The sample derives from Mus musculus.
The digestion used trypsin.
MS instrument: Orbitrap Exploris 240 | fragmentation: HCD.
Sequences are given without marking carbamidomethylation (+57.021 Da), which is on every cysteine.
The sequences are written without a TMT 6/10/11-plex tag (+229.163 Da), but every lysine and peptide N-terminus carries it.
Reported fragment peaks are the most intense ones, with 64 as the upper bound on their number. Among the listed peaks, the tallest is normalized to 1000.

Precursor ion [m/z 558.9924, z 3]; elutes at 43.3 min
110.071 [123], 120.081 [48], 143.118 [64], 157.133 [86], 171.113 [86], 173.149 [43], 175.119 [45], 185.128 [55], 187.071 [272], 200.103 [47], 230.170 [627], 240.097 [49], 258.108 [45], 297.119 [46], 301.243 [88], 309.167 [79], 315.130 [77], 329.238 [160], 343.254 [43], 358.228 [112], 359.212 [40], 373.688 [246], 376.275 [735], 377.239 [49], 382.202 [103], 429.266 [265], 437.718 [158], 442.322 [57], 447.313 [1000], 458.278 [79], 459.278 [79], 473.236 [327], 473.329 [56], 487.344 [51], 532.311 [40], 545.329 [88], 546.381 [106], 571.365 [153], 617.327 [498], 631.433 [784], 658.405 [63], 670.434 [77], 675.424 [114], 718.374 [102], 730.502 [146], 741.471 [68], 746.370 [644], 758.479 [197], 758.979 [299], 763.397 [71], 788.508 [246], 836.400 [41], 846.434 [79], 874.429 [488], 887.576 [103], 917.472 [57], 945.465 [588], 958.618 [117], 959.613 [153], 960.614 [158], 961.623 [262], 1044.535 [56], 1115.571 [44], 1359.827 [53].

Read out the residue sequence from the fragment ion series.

The precursor at m/z 558.9924, charge 3+, has a neutral mass of 1673.955 Da.

Starting from water plus a proton (19.018), the y series reads from the C-terminus:
y1 376.275: +357.257 = K(+229.16)
y2 447.313: +71.038 = A
y4 631.433: +184.120 = a mass that would fit A + L/I
y5 730.502: +99.069 = V
Taking the last y ion from MH+ leaves 944.46 = an unassigned stretch

b series, N-terminal residue first, counted from a proton (1.007):
b1 358.228: +357.221 = Q with the terminal +229.16
b2 429.266: +71.038 = A
b4 617.327: +188.061 = a mass that would fit G + M, or S + T
b5 746.370: +129.043 = E
b6 874.429: +128.059 = Q
b7 945.465: +71.036 = A
b8 1044.535: +99.070 = V
b9 1115.571: +71.036 = A
Beyond the last b ion, up to the whole peptide (MH+, less water): 541.38 = an unassigned stretch

Given the precursor mass, the b ion at 1115.571 and the y ion at 447.313 break bonds that are 113.09 apart: L/I

Sequence with mass gaps: QA[188.061]EQAVALAK. Each L may be isoleucine.

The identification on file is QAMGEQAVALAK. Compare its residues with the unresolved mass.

Gap 188.061 -> MG (188.062)
Peptide mass: 1673.954 Da (calculated).

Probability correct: 0.99
Peak annotations: int(AV-28) (143.118), int(AL-28) (157.133), int(AV) (171.113), int(AL) (185.128), int(GE) (187.071), int(QA) (200.103), intact tag (230.170), int(EQ-18) (240.097), int(EQ) (258.108), int(GEQ-18) (297.119), int(GEQ) (315.130), b1 (358.228), y1 (376.275), b2 (429.266), y2 (447.313), a3 (532.311), b4 (617.327), y4 (631.433), a5 (718.374), y5 (730.502), b5 (746.370), a6 (846.434), b6 (874.429), a7 (917.472), b7 (945.465), b8 (1044.535), b9 (1115.571)